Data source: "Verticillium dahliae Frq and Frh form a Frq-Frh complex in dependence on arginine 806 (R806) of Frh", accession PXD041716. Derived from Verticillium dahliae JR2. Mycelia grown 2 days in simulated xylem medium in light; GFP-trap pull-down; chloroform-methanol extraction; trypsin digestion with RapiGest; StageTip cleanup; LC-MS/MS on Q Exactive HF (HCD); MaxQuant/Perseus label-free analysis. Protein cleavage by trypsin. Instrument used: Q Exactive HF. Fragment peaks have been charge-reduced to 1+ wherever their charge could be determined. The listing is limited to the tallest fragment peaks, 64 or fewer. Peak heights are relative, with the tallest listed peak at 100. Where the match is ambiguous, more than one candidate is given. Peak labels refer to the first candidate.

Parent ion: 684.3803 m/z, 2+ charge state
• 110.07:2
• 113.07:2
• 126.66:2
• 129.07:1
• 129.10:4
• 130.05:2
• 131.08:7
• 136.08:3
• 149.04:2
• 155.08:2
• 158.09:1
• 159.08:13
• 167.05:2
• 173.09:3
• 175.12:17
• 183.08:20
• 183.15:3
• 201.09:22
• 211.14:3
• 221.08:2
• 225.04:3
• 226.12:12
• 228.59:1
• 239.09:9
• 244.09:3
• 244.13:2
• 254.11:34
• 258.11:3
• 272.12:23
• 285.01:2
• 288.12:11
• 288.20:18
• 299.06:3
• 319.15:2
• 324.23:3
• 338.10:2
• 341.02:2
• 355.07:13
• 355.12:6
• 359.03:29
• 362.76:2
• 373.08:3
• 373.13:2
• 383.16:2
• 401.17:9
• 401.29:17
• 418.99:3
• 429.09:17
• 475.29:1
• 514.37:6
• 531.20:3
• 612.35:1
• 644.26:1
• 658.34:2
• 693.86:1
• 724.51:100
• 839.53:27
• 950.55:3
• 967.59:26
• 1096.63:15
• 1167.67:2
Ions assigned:
y1 +R 175.12
y2 +L 288.20
y3 +L 401.29
y4 +L 514.37
y6 +PL 724.51
y6^2 362.76
y7 +D 839.53
y8 +Q 967.59
y9 +E 1096.63
y10 +A 1167.67
b2 +[Acetyl]-AS 201.09
b3 +A 272.12
b4 +E 401.17
y1-NH3 158.09
y8-H2O^2 475.29
b2-H2O 183.08
b3-H2O 254.11
b4-H2O 383.16
a2 173.09
a3 244.13
SA-CO internal 131.08
SA internal 159.08
PL-CO internal 183.15
PL internal 211.14
QD internal 244.09
EQ internal 258.11
SAE internal 288.12
PLL internal 324.23
EQD-H2O internal 355.12
EQD internal 373.13
Leading candidate: [Acetyl]-ASAEQDPLLLLR
Confidence in the match: 99%
PTMs: acetylation on the N-terminus; Calculated mass: 1366.7456 Da; Precursor error: +0.3 ppm; Bonds covered: 9 of 11; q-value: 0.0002; Source protein: Cell division control protein 73 C-terminal domain-containing protein (BJF96_g3493, A0A2J8C897); Observed mass: 1366.746 Da